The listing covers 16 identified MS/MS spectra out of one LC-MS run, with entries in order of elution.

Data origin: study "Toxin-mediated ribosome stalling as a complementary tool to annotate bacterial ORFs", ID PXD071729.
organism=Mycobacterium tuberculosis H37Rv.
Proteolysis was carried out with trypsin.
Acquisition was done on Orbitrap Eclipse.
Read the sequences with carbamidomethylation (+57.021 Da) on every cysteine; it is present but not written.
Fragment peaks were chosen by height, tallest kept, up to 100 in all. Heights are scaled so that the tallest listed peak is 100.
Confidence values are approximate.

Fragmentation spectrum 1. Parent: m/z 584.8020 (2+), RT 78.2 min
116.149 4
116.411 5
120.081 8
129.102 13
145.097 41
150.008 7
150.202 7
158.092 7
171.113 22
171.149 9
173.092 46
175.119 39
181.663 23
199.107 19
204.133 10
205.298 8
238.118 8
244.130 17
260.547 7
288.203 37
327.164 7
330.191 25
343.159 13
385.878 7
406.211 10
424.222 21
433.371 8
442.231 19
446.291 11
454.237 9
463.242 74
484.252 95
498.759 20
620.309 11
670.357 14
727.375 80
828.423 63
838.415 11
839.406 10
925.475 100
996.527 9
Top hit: TAAPTGSVPPDR
Est. probability: 0.99
Close rivals: none
Peak assignments: 145.10 is a2 | 158.09 is y1-NH3 | 171.11 is internal PT-CO | 173.09 is b2 | 175.12 is y1 | 199.11 is internal PT | 244.13 is b3 | 327.16 is y6-NH3 2+ | 343.16 is internal PTGS | 424.22 is b5-H2O | 442.23 is b5 | 454.24 is y9-H2O 2+ | 463.24 is y9 2+ | 484.25 is y4 | 498.76 is y10 2+ | 670.36 is y6 | 727.38 is y7 | 828.42 is y8 | 925.48 is y9

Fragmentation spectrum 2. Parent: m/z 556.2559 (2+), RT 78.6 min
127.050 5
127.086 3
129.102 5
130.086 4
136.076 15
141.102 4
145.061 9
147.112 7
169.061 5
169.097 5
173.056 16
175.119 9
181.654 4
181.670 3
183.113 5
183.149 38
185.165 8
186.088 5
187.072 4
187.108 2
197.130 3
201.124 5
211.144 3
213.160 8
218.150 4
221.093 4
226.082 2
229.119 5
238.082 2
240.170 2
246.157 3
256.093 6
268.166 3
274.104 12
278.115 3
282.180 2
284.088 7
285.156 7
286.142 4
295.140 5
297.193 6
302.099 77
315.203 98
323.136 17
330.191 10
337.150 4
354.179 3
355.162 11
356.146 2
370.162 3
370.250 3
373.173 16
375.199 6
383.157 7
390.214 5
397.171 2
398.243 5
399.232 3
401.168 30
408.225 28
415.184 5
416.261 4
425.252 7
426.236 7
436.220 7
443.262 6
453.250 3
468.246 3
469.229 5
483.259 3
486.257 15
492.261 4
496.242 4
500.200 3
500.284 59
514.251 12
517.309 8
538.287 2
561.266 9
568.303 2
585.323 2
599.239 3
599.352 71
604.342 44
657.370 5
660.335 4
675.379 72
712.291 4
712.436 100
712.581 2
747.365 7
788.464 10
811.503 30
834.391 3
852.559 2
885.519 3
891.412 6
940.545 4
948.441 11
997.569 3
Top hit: YGGSSVADAER
Est. probability: 0.90
Close rivals: none
Peak assignments: 136.08 is Imm-Y | 175.12 is y1 | 221.09 is b2 | 278.12 is b3 | 375.20 is y3 | 561.27 is y5 | 660.34 is y6 | 747.37 is y7 | 834.39 is y8 | 891.41 is y9 | 948.44 is y10

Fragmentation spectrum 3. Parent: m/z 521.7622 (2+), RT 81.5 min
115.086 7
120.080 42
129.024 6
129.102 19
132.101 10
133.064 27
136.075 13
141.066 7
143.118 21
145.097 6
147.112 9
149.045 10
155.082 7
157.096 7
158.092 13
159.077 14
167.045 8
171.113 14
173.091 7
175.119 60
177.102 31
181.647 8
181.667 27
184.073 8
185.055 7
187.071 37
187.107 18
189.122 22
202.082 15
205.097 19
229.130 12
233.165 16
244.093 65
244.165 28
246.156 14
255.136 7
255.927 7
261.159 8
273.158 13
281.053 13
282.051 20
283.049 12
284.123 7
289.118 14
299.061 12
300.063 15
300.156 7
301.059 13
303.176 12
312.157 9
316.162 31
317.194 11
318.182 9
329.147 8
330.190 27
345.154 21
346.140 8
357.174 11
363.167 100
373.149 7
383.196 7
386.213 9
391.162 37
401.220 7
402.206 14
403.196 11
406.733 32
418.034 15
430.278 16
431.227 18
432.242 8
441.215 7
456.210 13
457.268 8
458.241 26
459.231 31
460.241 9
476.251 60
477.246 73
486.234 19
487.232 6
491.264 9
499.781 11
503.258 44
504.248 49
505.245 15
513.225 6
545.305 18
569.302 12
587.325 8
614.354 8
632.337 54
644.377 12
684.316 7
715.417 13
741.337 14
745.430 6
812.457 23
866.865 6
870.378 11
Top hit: [Gln->pyro-Glu]-QEGLSDLAAR
Est. probability: 0.90
Close rivals: none
Peak assignments: 158.09 is y1-NH3 | 175.12 is y1 | 229.13 is y2-NH3 | 246.16 is y2 | 273.16 is y5 2+ | 317.19 is y3 | 430.28 is y4 | 545.31 is y5 | 632.34 is y6 | 745.43 is y7

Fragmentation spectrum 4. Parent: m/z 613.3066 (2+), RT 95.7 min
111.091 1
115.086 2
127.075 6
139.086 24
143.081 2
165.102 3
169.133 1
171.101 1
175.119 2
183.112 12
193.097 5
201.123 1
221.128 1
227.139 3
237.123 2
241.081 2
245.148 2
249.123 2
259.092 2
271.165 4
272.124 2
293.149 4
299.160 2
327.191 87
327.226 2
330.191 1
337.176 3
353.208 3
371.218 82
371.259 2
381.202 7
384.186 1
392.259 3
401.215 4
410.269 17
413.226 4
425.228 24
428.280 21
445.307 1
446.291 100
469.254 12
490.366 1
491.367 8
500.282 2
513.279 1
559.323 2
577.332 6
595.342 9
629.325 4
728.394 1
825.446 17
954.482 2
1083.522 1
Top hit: AAEEPVEVPER
Est. probability: 0.90
Close rivals: none
Peak assignments: 115.09 is a2 | 143.08 is b2 | 175.12 is y1 | 272.12 is b3 | 384.19 is y3-NH3 | 401.22 is y3 | 413.23 is y7 2+ | 500.28 is y4 | 629.33 is y5 | 728.39 is y6 | 825.45 is y7 | 954.48 is y8 | 1083.52 is y9

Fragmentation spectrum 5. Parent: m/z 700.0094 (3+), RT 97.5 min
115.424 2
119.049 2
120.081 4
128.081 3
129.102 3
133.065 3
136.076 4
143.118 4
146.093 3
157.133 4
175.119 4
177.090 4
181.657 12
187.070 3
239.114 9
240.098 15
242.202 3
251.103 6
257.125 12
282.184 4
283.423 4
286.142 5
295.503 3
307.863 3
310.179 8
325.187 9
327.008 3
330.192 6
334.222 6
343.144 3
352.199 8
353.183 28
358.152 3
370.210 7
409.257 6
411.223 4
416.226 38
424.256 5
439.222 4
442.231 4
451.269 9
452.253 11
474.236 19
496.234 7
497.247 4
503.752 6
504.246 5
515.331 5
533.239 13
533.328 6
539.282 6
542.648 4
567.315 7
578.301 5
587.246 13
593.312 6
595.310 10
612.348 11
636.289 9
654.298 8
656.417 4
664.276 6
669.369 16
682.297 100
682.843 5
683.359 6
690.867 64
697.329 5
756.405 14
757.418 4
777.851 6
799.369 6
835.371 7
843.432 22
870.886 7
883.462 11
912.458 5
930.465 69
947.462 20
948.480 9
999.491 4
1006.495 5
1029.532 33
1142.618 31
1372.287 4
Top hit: [Gln->pyro-Glu]-QVVEGVLAGEGEPEQVM[Oxidation]TAR
Est. probability: 0.90
Close rivals: none
Peak assignments: 175.12 is y1 | 239.11 is y4-NH3 2+ | 282.18 is a3 | 310.18 is b3 | 411.22 is a4 | 439.22 is b4 | 474.24 is y8 2+ | 496.23 is b5 | 567.32 is a6 | 593.31 is y5 | 595.31 is b6 | 883.46 is y8-CH4SO | 947.46 is y8 | 948.48 is b10-NH3
Apparently also in the isolation window: QQLVSSSGPVPSGR, charge 2, m/z 699.87; its peaks: 257.13 is b2 | 370.21 is b3 | 416.23 is y4 | 612.35 is y6 | 669.37 is y7 | 756.41 is y8 | 843.43 is y9 | 930.47 is y10 | 1029.53 is y11 | 1142.62 is y12

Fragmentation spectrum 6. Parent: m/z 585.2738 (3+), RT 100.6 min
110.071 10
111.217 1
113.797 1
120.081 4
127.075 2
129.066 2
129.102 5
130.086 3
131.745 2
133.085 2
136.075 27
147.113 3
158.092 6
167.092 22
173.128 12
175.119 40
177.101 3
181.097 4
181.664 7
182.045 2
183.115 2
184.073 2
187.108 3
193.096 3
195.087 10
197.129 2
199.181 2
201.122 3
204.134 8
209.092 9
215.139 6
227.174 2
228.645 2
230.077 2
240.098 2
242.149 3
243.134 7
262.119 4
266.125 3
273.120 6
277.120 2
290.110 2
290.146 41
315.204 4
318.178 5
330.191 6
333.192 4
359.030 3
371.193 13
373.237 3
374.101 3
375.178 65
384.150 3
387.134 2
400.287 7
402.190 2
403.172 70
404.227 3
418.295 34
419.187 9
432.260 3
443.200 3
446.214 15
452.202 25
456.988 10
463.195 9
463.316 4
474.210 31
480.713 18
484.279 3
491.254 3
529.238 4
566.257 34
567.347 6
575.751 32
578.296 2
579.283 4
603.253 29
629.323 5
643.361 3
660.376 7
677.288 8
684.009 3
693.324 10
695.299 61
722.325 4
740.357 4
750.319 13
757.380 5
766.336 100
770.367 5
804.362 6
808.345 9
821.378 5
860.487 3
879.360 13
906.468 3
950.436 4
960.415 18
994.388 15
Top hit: LEQINDGYQDM[Oxidation]LNGK
Est. probability: 0.90
Close rivals: none
Peak assignments: 129.10 is y1-H2O | 130.09 is y1-NH3 | 136.08 is Imm-Y | 147.11 is y1 | 187.11 is y2-NH3 | 204.13 is y2 | 215.14 is a2 | 243.13 is b2 | 318.18 is y3 | 371.19 is b3 | 402.19 is y7-H2O 2+ | 484.28 is b4 | 578.30 is y5 | 629.32 is y6-CH4SO | 693.32 is y6 | 757.38 is y7-CH4SO | 770.37 is b7 | 804.36 is y7-NH3 | 821.38 is y7

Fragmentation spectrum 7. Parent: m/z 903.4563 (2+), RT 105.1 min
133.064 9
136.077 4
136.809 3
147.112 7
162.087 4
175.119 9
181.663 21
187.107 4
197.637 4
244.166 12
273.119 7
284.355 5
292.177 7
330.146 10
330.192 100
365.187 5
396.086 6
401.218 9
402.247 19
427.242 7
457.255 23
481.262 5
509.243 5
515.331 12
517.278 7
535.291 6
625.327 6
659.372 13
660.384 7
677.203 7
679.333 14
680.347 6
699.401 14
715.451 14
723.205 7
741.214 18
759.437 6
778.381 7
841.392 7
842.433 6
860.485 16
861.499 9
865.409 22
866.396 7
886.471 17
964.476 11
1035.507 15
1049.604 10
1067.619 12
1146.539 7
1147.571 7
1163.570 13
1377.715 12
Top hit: SGQGVTLQAVSYGNEAPK
Est. probability: 0.99
Close rivals: none
Peak assignments: 136.08 is Imm-Y | 147.11 is y1 | 244.17 is y2 | 273.12 is b3 | 330.15 is b4 | 625.33 is b7-H2O | 680.35 is y13-H2O 2+ | 778.38 is y7 | 842.43 is b9 | 865.41 is y8 | 964.48 is y9 | 1035.51 is y10 | 1146.54 is y11-NH3 | 1163.57 is y11 | 1377.72 is y13

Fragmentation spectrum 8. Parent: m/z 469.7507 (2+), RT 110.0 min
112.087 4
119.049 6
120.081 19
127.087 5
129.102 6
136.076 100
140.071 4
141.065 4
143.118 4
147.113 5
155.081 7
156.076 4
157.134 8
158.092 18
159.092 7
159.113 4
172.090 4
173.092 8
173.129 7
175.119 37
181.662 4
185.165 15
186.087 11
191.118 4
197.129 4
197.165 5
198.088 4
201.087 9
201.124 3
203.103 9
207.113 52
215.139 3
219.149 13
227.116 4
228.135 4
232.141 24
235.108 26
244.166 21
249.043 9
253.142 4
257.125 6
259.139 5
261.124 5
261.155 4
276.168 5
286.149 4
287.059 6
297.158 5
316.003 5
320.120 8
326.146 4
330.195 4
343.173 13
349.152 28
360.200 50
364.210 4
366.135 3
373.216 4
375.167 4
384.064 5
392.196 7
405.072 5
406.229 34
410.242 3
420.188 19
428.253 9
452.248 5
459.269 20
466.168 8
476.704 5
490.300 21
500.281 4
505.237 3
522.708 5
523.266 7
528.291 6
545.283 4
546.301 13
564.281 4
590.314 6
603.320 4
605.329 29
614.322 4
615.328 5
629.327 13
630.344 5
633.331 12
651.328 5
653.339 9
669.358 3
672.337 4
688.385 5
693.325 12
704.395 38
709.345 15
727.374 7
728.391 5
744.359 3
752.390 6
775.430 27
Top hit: YAVDTLTR
Est. probability: 0.99
Close rivals: none
Peak assignments: 112.09 is Imm-R-NH3 | 136.08 is Imm-Y | 158.09 is y1-NH3 | 175.12 is y1 | 207.11 is a2 | 235.11 is b2 | 259.14 is y2-NH3 | 276.17 is y2 | 490.30 is y4 | 605.33 is y5 | 704.40 is y6 | 775.43 is y7

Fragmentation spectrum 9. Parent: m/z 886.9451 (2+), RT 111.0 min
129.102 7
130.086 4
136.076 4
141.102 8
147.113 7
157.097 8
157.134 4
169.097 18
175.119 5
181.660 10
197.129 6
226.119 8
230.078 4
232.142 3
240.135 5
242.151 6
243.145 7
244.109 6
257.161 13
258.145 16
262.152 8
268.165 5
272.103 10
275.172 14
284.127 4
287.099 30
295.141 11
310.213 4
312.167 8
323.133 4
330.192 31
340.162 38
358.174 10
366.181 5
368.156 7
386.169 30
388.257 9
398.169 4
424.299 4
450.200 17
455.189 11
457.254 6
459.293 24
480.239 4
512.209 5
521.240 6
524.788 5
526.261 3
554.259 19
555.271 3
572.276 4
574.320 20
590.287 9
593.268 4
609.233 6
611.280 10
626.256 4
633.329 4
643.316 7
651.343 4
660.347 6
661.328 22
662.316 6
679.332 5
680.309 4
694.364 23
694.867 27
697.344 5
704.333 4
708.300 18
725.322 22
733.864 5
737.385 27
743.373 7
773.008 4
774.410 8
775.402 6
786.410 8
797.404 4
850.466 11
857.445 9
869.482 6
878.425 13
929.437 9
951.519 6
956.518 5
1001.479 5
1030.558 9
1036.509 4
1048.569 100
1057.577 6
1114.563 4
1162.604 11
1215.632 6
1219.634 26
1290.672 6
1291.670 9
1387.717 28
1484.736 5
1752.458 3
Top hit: VGGGDPAGNPTLYDAIQK
Est. probability: 0.99
Close rivals: none
Peak assignments: 129.10 is a2 | 130.09 is y1-NH3 | 136.08 is Imm-Y | 141.10 is internal PA-CO | 147.11 is y1 | 157.10 is b2 | 169.10 is internal PA | 226.12 is internal PAG | 230.08 is internal GGD | 242.15 is internal IQ | 257.16 is y2-H2O | 258.15 is y2-NH3 | 275.17 is y2 | 287.10 is internal GGGD | 340.16 is internal PAGN | 358.17 is a5 | 368.16 is b5-H2O | 386.17 is b5 | 388.26 is y3 | 459.29 is y4 | 524.79 is y9 2+ | 526.26 is a7 | 554.26 is b7 | 574.32 is y5 | 590.29 is internal PTLYD | 593.27 is b8-H2O | 611.28 is b8 | 694.36 is y13 2+ | 694.87 is y13 2+ 13C | 708.30 is b9-NH3 | 725.32 is b9 | 737.39 is y6 | 850.47 is y7 | 878.43 is prec-NH3 2+ | 951.52 is y8 | 1030.56 is y9-H2O | 1036.51 is b12 | 1048.57 is y9 | 1162.60 is y10 | 1219.63 is y11 | 1290.67 is y12 | 1291.67 is y12 13C | 1387.72 is y13 | 1484.74 is y14-H2O

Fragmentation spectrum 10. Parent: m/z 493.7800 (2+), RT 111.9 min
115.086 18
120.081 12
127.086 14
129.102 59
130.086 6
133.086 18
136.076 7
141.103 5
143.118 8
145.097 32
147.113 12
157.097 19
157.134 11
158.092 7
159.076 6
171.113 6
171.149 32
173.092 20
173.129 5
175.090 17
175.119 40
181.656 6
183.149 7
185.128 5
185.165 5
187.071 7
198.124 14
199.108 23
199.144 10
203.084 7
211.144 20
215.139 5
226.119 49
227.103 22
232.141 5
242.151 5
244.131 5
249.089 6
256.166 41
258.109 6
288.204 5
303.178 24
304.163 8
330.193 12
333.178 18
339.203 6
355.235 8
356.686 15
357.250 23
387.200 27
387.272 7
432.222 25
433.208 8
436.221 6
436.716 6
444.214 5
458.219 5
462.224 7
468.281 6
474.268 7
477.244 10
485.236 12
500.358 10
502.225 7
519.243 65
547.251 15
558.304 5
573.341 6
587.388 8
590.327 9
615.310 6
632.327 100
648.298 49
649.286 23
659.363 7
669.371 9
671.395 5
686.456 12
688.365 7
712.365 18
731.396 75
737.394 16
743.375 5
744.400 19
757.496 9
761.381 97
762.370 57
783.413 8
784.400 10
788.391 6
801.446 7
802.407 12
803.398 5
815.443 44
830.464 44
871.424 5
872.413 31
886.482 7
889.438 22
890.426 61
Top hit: GVVVIGEGEK
Est. probability: 0.99
Close rivals: none
Peak assignments: 129.10 is a2 | 130.09 is y1-NH3 | 147.11 is y1 | 157.10 is b2 | 256.17 is b3 | 333.18 is y3 | 355.24 is b4 | 444.21 is y4-H2O | 462.22 is y4 | 519.24 is y5 | 632.33 is y6 | 731.40 is y7 | 830.46 is y8
Apparently also in the isolation window: LANDVLEGR, charge 2, m/z 493.77; its peaks: 175.12 is y1 | 185.13 is b2 | 232.14 is y2 | 474.27 is y4 | 573.34 is y5 | 688.37 is y6 | 802.41 is y7

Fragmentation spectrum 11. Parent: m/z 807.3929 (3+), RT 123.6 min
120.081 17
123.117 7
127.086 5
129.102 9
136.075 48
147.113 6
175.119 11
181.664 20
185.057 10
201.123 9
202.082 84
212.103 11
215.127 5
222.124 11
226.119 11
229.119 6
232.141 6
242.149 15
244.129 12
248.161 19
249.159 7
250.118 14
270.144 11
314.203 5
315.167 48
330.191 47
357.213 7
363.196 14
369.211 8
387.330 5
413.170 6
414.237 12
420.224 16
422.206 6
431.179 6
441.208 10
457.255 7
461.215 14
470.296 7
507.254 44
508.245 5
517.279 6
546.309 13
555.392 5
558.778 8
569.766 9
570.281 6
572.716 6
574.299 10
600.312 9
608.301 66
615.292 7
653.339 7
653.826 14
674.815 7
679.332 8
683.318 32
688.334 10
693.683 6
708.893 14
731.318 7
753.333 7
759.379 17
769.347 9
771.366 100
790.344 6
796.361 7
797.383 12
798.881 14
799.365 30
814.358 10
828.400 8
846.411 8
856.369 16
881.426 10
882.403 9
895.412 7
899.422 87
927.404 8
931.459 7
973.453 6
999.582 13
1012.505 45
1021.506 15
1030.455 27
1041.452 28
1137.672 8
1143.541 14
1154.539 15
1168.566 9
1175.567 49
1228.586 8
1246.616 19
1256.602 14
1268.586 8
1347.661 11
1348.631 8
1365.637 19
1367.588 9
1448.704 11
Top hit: SNIVDDSLQTTAYLQYTSGSTR
Est. probability: 0.99
Close rivals: none
Peak assignments: 136.08 is Imm-Y | 175.12 is y1 | 185.06 is b2-NH3 | 201.12 is internal SL | 202.08 is b2 | 242.15 is internal LQ | 315.17 is b3 | 363.20 is y3 | 414.24 is b4 | 420.22 is y4 | 431.18 is internal DDSL | 441.21 is y8-H2O 2+ | 507.25 is y5 | 608.30 is y6 | 615.29 is y11-NH3 2+ | 731.32 is b7 | 771.37 is y7 | 881.43 is y8-H2O | 882.40 is y8-NH3 | 899.42 is y8 | 1012.51 is y9 | 1175.57 is y10 | 1228.59 is b12-NH3 | 1246.62 is y11 | 1347.66 is y12 | 1448.70 is y13

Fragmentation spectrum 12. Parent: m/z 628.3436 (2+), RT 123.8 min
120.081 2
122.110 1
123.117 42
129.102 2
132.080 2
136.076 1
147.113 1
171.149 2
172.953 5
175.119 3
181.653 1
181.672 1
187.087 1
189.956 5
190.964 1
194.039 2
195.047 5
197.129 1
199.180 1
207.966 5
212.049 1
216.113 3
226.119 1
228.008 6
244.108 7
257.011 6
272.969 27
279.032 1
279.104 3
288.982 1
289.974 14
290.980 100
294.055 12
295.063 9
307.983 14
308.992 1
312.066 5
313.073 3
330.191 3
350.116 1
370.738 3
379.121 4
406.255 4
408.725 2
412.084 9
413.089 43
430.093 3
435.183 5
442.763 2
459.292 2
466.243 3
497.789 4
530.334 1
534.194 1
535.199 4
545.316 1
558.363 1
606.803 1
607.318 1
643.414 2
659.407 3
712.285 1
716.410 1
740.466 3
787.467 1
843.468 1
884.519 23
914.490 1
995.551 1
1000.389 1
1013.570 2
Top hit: GWQPQTVAAGLK
Est. probability: 0.90
Close rivals: none
Peak assignments: 129.10 is y1-H2O | 147.11 is y1 | 216.11 is a2 | 244.11 is b2 | 442.76 is y9 2+ | 459.29 is y5 | 497.79 is y10-H2O 2+ | 558.36 is y6 | 659.41 is y7 | 787.47 is y8 | 884.52 is y9 | 995.55 is y10-NH3

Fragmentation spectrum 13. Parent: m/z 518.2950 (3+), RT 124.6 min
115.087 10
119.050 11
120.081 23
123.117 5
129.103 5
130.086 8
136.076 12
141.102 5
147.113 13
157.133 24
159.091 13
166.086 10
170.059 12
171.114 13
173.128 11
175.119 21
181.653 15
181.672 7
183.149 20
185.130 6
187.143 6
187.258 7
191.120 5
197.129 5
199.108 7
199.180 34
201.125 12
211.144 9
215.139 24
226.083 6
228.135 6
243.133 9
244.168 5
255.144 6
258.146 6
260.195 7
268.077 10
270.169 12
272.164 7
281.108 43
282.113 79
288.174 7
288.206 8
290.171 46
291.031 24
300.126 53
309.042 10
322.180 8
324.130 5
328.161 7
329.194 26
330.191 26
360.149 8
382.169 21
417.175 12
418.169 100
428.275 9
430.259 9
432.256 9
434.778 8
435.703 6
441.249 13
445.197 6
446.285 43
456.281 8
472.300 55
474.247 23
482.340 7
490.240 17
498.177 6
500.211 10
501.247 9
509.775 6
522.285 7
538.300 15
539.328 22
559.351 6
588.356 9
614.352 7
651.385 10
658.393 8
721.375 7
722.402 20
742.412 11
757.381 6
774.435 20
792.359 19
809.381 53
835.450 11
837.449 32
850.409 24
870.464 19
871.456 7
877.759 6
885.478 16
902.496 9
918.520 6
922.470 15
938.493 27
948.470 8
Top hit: AALNAPIQGSAADIIK
Est. probability: 0.90
Close rivals: none
Peak assignments: 115.09 is a2 | 129.10 is y1-H2O | 130.09 is y1-NH3 | 147.11 is y1 | 187.14 is y3 2+ | 260.20 is y2 | 441.25 is b5 | 538.30 is b6 | 559.35 is y5 | 651.39 is b7 | 774.44 is y8 | 885.48 is y9-NH3 | 902.50 is y9

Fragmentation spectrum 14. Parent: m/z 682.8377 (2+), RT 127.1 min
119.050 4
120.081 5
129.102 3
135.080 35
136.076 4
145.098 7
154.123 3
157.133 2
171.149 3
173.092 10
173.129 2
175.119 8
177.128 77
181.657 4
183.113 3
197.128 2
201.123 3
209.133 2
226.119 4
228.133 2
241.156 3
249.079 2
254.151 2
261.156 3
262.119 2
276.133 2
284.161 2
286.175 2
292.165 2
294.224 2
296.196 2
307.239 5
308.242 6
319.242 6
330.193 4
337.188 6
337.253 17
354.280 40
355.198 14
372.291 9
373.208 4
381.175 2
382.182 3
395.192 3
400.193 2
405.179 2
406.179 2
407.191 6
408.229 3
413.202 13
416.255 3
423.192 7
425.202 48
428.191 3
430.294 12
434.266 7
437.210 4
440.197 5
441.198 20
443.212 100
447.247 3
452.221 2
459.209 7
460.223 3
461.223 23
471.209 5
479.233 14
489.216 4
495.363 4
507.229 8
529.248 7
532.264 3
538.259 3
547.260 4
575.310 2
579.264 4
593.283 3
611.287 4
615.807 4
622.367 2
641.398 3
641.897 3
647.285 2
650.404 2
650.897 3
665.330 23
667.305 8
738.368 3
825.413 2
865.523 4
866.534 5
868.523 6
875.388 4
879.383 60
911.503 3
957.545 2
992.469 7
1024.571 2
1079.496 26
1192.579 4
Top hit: TAISLPDETFDR
Est. probability: 0.99
Close rivals: none
Peak assignments: 120.08 is Imm-F | 145.10 is a2 | 173.09 is b2 | 175.12 is y1 | 286.18 is b3 | 355.20 is b4-H2O | 373.21 is b4 | 437.21 is y3 | 440.20 is y7 2+ | 538.26 is y4 | 667.31 is y5 | 879.38 is y7 | 992.47 is y8 | 1079.50 is y9 | 1192.58 is y10

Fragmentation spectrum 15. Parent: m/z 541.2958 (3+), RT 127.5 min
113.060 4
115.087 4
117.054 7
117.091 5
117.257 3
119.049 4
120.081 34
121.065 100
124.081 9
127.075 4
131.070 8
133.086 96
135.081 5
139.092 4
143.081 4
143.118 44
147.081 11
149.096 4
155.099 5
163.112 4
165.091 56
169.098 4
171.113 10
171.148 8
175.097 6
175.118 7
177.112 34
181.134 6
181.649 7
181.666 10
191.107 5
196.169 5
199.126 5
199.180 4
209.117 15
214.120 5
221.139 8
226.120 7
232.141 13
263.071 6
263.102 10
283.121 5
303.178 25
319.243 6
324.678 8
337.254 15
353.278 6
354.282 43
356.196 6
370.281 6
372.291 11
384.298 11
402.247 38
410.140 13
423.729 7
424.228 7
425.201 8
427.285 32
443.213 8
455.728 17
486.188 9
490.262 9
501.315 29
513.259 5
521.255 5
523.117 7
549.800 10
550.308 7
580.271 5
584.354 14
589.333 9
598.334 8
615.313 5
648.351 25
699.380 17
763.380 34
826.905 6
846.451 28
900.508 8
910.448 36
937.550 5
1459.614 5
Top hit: AAAAAAPPPLDVM[Oxidation]AALR
Est. probability: 0.90
Close rivals: none
Peak assignments: 115.09 is a2 | 143.08 is b2 | 175.12 is y1 | 214.12 is b3 | 356.20 is b5 | 549.80 is y10 2+ | 589.33 is y11-H2O 2+ | 598.33 is y11 2+ | 937.55 is y9-CH4SO
Apparently also in the isolation window: AVFDM[Oxidation]VVAGR, charge 2, m/z 540.78; its peaks: 171.11 is b2 | 232.14 is y2 | 303.18 is y3 | 402.25 is y4 | 501.32 is y5 | 648.35 is y6 | 763.38 is y7 | 910.45 is y8

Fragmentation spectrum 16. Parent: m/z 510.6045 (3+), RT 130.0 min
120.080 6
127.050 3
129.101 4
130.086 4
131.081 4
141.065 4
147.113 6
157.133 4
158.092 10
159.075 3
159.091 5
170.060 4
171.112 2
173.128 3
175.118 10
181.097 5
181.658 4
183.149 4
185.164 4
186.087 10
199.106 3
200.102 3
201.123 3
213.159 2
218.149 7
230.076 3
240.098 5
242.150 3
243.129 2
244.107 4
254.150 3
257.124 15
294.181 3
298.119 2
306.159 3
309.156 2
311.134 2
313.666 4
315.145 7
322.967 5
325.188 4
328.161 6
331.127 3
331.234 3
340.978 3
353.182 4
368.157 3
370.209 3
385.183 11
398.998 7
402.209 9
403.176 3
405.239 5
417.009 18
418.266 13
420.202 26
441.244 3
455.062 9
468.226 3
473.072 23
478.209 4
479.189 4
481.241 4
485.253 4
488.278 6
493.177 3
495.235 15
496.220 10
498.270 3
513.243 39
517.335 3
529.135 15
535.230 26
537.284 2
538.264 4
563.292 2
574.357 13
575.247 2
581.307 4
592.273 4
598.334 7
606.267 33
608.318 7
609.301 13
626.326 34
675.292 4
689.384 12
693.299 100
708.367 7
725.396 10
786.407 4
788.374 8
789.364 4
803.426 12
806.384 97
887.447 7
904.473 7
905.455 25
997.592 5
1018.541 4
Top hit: WGAPTITNDGVSIAK
Est. probability: 0.99
Close rivals: none
Peak assignments: 129.10 is y1-H2O | 130.09 is y1-NH3 | 147.11 is y1 | 159.09 is Imm-W | 201.12 is y2-NH3 | 218.15 is y2 | 244.11 is b2 | 315.15 is b3 | 331.13 is internal TND | 331.23 is y3 | 418.27 is y4 | 485.25 is a5 | 495.24 is b5-H2O | 513.24 is b5 | 517.34 is y5 | 574.36 is y6 | 598.33 is a6 | 608.32 is b6-H2O | 626.33 is b6 | 689.38 is y7 | 786.41 is y8-NH3 | 803.43 is y8 | 887.45 is y9-NH3 | 904.47 is y9